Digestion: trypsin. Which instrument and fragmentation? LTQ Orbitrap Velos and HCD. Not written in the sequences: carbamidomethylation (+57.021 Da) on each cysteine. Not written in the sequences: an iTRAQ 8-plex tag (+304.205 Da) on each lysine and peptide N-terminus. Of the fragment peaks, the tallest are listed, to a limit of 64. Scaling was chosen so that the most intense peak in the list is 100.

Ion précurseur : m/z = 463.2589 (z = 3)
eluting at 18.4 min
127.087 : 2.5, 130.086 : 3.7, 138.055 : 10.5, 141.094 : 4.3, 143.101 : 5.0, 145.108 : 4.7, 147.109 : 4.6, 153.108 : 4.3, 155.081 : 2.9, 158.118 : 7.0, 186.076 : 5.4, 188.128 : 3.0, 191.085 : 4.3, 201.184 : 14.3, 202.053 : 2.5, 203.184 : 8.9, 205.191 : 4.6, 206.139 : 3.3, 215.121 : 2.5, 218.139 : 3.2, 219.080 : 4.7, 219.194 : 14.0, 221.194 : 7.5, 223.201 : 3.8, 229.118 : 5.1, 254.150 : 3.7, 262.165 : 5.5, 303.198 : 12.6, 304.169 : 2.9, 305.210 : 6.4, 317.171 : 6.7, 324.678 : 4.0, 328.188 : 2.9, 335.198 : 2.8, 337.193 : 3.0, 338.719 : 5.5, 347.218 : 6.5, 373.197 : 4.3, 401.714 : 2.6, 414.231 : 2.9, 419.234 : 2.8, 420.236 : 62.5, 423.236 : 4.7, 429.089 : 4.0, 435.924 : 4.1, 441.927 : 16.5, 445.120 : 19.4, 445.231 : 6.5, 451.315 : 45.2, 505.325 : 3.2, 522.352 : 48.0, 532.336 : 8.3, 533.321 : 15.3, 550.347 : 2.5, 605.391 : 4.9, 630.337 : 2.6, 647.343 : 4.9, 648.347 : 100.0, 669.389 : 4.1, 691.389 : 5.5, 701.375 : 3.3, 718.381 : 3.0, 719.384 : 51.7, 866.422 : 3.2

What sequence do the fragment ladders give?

The precursor has m/z 463.2589 and charge 3+, which gives a neutral mass of 1386.755 Da.

y fragments, read from the C-terminus, starting with one water and one proton (19.018):
y1 451.315: +432.297 = K(+304.21)
y2 522.352: +71.037 = A
y3 669.389: +147.037 = M(+15.99)
From the end of the y ladder to the whole peptide (MH+): 718.37 = a gap that this step does not resolve

b ions read from the N-terminal end; the starting point is a proton (1.007):
b1 420.236: +419.229 = D with the terminal +304.21
b2 533.321: +113.085 = L/I
b3 648.347: +115.026 = D
b4 719.384: +71.037 = A
b5 866.422: +147.038 = M(+15.99)
Difference between MH+ less water and the last b ion: 503.33 = a gap consistent with A + K(+304.21)

The spectrum matches DLDAM[Oxidation]AK, whose calculated mass is 1386.764 Da. The mass differences alone cannot distinguish L from I.

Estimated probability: 99%
Labelled peaks: 191.085 is int. AM[Oxidation]-CO, 219.080 is int. AM[Oxidation], 229.118 is int. LD, 303.198 is y3-CH4SO^2+, 305.210 is intact tag, 335.198 is y3^2+, 420.236 is b1, 441.927 is precursor-CH4SO^3+, 451.315 is y1, 505.325 is a2, 522.352 is y2, 533.321 is b2, 605.391 is y3-CH4SO, 630.337 is b3-H2O, 648.347 is b3, 669.389 is y3, 691.389 is a4, 701.375 is b4-H2O, 719.384 is b4, 866.422 is b5